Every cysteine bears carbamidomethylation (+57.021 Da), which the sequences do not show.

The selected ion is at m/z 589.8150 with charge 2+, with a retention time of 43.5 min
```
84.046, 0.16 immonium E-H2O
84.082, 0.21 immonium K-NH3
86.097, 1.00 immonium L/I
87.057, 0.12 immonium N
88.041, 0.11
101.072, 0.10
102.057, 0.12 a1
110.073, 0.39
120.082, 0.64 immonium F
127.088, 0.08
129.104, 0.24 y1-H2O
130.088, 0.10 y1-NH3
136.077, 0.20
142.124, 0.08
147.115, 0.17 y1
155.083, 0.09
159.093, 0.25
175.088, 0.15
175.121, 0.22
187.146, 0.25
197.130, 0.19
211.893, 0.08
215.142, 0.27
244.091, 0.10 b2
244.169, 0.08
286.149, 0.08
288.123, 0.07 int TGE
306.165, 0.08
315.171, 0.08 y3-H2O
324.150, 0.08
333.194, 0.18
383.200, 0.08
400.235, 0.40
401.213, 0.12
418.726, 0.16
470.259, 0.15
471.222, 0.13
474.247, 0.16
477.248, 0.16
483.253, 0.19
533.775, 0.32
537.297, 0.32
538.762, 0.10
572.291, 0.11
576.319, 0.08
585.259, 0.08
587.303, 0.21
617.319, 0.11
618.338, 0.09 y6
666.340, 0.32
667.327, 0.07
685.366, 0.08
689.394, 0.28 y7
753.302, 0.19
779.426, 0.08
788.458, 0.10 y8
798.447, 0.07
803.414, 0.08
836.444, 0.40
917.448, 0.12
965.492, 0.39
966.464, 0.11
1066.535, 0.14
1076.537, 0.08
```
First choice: ENFVALATGEK
Confidence in the match: low
Observed mass: 1177.615 Da

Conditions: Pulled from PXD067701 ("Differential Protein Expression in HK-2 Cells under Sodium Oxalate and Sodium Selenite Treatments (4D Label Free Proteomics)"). Organism of origin: Homo sapiens. Sample details: strain: HK-2; material: cells; treatment: sodium oxalate. Peptides were generated by digestion with trypsin. Mass spectrometer: Q Exactive. Fragmentation method: HCD.